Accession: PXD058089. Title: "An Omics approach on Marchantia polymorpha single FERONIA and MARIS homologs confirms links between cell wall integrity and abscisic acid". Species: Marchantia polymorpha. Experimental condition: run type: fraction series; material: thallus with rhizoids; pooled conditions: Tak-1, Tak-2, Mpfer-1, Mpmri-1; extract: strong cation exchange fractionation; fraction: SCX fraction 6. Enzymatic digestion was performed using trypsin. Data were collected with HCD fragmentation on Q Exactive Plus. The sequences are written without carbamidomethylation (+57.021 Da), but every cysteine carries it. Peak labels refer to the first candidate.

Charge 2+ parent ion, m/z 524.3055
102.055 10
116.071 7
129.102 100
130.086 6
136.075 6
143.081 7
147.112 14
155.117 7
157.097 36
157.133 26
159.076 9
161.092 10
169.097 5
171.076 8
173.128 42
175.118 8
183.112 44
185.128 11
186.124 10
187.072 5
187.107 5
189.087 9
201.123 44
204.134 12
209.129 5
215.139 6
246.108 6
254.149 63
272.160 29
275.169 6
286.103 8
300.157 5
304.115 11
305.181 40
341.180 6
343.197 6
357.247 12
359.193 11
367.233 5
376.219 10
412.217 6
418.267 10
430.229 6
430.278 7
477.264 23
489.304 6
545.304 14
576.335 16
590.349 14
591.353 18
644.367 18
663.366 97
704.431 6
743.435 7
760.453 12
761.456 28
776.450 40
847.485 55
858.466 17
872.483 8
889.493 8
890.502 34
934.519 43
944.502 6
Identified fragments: 147.112 is y1, 204.134 is y2, 305.181 is y3, 418.267 is y4, 489.304 is y5, 576.335 is y6, 663.366 is y7, 776.450 is y8, 847.485 is y9, 934.519 is y10, 201.123 is b2, 272.160 is b3, 743.435 is b8, 129.102 is y1-H2O, 130.086 is y1-NH3, 186.124 is y2-H2O, 187.107 is y2-NH3, 183.112 is b2-H2O, 254.149 is b3-H2O, 367.233 is b4-H2O, 173.128 is a2, 157.133 is AI-CO internal, 159.076 is SA internal, 185.128 is AI internal, 215.139 is IT internal, 246.108 is SSA internal, 343.197 is AITG internal, 359.193 is SAIS internal
Possible peptides:
  LSAISSAITGK (prob. 0.99)
Elemental formula: C45H82N12O16; Precursor error: -0.7 ppm; Source protein: ADP,ATP carrier protein (AXG93_3491s1200, A0A176VMV4); Location: 632-642; Organism: Marchantia polymorpha; Neutral mass: 1046.596 Da; Residues whose order the peaks leave open: none